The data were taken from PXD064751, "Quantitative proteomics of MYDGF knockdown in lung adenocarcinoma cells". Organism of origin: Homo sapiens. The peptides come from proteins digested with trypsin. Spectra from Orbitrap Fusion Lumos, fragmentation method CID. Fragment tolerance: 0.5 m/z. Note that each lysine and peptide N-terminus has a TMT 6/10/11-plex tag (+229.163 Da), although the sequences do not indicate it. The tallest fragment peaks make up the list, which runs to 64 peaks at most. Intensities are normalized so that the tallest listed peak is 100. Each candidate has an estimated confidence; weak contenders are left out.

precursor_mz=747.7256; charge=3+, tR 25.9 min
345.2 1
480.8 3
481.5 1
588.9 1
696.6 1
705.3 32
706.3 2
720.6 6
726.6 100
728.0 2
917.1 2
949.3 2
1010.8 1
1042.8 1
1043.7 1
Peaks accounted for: y3 at 345.2; y6²⁺ at 480.8; y10²⁺ at 726.6; b12²⁺ at 949.3
First choice: GLLEM[Oxidation]M[Oxidation]ETDEKEGLR (confidence 90%)
PTMs: oxidation on M5 and oxidation on M6; Precursor mass error: +5.2 ppm; Intensity explained: 68%; Organism: Homo sapiens